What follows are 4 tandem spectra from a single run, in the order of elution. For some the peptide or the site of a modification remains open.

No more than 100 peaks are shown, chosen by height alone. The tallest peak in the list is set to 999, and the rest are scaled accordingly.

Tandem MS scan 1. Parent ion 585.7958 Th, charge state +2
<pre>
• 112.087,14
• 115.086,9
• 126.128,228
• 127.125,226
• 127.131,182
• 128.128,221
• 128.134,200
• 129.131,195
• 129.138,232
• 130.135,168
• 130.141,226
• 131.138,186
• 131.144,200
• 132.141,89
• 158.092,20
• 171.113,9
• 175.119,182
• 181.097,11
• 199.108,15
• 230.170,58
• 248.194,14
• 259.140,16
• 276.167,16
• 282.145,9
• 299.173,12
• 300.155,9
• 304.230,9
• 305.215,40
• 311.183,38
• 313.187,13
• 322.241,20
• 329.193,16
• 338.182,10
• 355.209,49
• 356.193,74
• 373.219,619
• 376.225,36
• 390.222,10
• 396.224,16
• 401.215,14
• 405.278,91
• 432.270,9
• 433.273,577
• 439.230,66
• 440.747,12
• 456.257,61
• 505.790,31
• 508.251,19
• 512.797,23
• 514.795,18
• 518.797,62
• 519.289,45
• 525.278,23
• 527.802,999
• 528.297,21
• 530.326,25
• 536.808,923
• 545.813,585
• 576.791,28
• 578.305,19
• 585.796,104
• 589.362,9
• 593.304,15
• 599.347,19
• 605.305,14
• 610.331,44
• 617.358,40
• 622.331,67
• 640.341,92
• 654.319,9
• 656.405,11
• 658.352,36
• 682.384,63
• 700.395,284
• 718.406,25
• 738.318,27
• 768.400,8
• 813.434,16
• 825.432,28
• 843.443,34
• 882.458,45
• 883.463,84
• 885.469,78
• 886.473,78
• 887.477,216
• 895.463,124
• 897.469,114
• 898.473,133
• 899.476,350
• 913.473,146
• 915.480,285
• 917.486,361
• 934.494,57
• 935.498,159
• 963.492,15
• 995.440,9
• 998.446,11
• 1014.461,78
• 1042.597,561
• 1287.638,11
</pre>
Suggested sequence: (tmtpro)-QPST(ph)PTR (99%)
Backbone bonds with an ion: 6 of 6; Source protein: Dual specificity mitogen-activated protein kinase kinase 2 (Map2k2, Q63932); Neutral mass: 1169.577 Da
Interpreted peaks:
y1	175.12
y2	276.17
y3	373.22
y6	738.32
b1	433.27
b2	530.33
b3	617.36
y1-NH3	158.09
y2-NH3	259.14
y3-H2O	355.21
y3-NH3	356.19
y4-H3PO4	456.26
y6-H3PO4	640.34
b3-H2O	599.35
b4-H3PO4	700.40
a1	405.28
a3	589.36
precursor-H3PO4^2	536.81
precursor-H2O^2	576.79
precursor^2	585.80
immonium R-NH3	112.09
intact tag	305.22
reporter	126.13
reporter	127.13
reporter	127.13
reporter	128.13
reporter	128.13
reporter	129.13
reporter	129.14
reporter	130.14
reporter	130.14
reporter	131.14
reporter	131.14
reporter	132.14

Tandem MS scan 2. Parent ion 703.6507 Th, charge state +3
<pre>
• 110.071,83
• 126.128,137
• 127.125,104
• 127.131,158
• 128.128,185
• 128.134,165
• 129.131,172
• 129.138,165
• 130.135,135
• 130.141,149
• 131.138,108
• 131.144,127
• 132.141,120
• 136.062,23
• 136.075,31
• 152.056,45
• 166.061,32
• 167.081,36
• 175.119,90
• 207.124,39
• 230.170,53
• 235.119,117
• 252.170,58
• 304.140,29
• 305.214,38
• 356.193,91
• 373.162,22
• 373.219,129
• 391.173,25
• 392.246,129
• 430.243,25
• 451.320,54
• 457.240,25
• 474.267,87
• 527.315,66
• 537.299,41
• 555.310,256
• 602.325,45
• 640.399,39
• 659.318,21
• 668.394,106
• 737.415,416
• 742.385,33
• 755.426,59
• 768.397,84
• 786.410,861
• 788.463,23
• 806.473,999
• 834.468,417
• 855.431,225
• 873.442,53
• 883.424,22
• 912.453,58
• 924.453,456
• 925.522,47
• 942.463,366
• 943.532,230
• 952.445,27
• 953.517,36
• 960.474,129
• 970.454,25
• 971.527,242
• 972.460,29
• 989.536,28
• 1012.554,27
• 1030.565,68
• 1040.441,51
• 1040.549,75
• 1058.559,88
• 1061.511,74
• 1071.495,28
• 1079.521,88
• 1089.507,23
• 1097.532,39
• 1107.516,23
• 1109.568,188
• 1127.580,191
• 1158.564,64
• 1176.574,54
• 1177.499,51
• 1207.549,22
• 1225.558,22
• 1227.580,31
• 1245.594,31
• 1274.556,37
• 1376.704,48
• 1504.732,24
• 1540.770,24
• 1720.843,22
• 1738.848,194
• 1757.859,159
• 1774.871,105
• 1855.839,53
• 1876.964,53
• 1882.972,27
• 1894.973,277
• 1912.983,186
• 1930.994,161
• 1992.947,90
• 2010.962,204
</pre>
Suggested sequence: (tmtpro)-SYIS(ph)PHSS(ph)PSQTPTR (98%)
Backbone bonds with an ion: 11 of 14; Source protein: Autophagy related 2B (Atg2b, A0A1Y7VNP1); Neutral mass: 2107.930 Da
Interpreted peaks:
y1	175.12
y3	373.22
y4	474.27
y5	602.33
y7	786.41
y9	1040.44
y10	1177.50
y11	1274.56
b1	392.25
b2	555.31
b3	668.39
y3-NH3	356.19
y4-NH3	457.24
y7-H2O	768.40
y8-H3PO4	855.43
y9-H3PO4	942.46
y10-H3PO4	1079.52
y11-H3PO4	1176.57
b2-H2O	537.30
b4-H3PO4	737.42
b5-H3PO4	834.47
b6-H3PO4	971.53
b7-H3PO4	1058.56
b8-H3PO4	1225.56
a2	527.32
a3	640.40
internal PH-CO	207.12
internal PH	235.12
immonium H	110.07
immonium Y	136.08
intact tag	305.21
reporter	126.13
reporter	127.13
reporter	127.13
reporter	128.13
reporter	128.13
reporter	129.13
reporter	129.14
reporter	130.14
reporter	130.14
reporter	131.14
reporter	131.14
reporter	132.14

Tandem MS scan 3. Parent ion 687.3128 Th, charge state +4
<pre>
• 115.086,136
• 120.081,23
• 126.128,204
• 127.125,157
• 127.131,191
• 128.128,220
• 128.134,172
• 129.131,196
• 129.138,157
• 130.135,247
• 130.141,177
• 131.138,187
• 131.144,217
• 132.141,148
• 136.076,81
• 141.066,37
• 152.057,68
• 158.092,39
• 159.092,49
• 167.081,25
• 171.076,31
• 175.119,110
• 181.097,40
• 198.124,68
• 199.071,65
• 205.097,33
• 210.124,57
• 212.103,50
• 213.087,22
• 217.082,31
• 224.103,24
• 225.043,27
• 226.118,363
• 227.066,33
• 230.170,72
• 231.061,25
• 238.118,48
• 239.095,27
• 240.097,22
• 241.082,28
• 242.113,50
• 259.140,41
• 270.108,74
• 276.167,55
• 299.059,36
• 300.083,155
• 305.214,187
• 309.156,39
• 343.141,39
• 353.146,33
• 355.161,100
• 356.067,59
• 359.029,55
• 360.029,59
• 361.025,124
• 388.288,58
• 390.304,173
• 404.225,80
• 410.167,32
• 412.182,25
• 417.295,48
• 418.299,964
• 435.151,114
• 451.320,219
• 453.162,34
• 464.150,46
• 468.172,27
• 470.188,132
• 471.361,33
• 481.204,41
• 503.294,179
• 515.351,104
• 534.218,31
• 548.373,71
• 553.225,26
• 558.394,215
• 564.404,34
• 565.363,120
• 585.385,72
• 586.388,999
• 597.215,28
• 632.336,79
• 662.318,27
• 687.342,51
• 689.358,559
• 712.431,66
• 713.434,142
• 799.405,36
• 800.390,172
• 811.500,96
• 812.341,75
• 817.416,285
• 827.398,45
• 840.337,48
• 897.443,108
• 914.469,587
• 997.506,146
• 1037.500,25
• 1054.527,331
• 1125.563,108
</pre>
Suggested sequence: (tmtpro)-LPAPQEDTAS(ph)EAGT(ph)PQGEVQTR (50%); or (tmtpro)-LPAPQEDT(ph)ASEAGT(ph)PQGEVQTR (45%)
The fragments leave the site open.
Source protein: RNA-binding protein Raly (Raly, Q64012); Neutral mass: 2745.222 Da
Interpreted peaks (best match):
y1	175.12
y2	276.17
y3	404.23
y4	503.29
y5	632.34
y6	689.36
y7	817.42
y8	914.47
b1	418.30
b2	515.35
b3	586.39
b5	811.50
y1-NH3	158.09
y2-NH3	259.14
y7-H2O	799.41
y7-NH3	800.39
y8-NH3	897.44
y9-H3PO4	997.51
y10-H3PO4	1054.53
y11-H3PO4	1125.56
a1	390.30
a3	558.39
internal PQ-CO	198.12
internal DT-H2O	199.07
internal DT	217.08
internal PQ	226.12
internal PQE	355.16
internal PQGE	412.18
internal PQED	470.19
intact tag	305.21
reporter	126.13
reporter	127.13
reporter	127.13
reporter	128.13
reporter	128.13
reporter	129.13
reporter	129.14
reporter	130.14
reporter	130.14
reporter	131.14
reporter	131.14
reporter	132.14

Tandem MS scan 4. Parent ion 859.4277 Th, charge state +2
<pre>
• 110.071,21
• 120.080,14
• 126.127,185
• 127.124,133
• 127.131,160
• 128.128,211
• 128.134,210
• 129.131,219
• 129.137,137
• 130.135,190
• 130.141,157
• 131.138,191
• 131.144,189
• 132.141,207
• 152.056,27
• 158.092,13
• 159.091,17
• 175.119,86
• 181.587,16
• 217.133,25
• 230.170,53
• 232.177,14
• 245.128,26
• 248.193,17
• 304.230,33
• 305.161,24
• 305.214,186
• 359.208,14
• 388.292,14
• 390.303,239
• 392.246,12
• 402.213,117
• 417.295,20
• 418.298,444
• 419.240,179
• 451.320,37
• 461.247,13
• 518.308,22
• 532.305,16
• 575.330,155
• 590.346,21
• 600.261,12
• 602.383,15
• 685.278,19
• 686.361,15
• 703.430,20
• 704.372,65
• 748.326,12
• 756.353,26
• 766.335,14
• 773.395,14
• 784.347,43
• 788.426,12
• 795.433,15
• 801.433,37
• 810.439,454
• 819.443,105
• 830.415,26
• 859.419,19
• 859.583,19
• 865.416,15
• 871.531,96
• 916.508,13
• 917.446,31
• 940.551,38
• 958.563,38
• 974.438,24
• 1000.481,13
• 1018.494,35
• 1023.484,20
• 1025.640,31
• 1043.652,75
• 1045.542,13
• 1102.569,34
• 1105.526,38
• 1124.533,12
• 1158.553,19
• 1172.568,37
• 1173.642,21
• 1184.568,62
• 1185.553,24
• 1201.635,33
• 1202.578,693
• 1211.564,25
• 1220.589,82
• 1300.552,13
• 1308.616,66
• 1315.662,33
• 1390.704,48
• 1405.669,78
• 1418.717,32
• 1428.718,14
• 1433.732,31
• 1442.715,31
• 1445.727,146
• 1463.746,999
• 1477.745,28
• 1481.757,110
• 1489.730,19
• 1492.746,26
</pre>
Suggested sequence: (tmtpro)-LPSTSGS(ph)EGVPFR (98%)
Backbone bonds with an ion: 8 of 12; Source protein: Ephrin type-A receptor 2 (Epha2, Q03145); Neutral mass: 1716.841 Da
Interpreted peaks:
y1	175.12
y3	419.24
y4	518.31
y5	575.33
y6	704.37
y12	1300.55
b1	418.30
b3	602.38
b4	703.43
y1-NH3	158.09
y2-NH3	305.16
y3-NH3	402.21
y6-H2O	686.36
y7-H3PO4	773.40
y8-H3PO4	830.42
y9-H3PO4	917.45
y10-H3PO4	1018.49
y11-H3PO4	1105.53
y12-H3PO4	1202.58
b7-H3PO4	916.51
b8-H3PO4	1045.54
b9-H3PO4	1102.57
b10-H3PO4	1201.64
a1	390.30
precursor-H3PO4^2	810.44
internal PF-CO	217.13
internal PF	245.13
immonium F	120.08
intact tag	305.21
reporter	126.13
reporter	127.12
reporter	127.13
reporter	128.13
reporter	128.13
reporter	129.13
reporter	129.14
reporter	130.14
reporter	130.14
reporter	131.14
reporter	131.14
reporter	132.14

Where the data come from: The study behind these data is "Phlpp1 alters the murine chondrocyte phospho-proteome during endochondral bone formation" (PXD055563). The sample derives from Mus musculus. Sample conditions: material: chondrocytes; extract: phosphopeptide enriched (Fe-NTA); fraction: 10. The protease here was trypsin. The data come from Orbitrap Fusion Lumos.